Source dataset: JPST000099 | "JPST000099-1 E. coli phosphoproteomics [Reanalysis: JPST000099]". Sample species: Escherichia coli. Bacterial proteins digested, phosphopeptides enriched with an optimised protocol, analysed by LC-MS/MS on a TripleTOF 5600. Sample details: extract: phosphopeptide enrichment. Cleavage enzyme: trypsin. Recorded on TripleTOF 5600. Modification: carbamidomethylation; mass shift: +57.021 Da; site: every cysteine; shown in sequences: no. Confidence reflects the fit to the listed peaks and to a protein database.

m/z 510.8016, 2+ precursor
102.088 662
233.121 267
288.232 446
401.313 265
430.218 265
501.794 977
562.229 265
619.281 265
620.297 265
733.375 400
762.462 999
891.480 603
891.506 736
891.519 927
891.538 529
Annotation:
  288.232 y2
  401.313 y3
  762.462 y6
  891.519 y7
  620.297 b5
  733.375 b6
  501.794 precursor-H2O²⁺
Putative peptide: (+28.03)-TEFDVILK(+28.03)
Probability correct: 0.90
Chemical formula: C49H81N9O14
Order taken from the database: F3-V5, L7-K8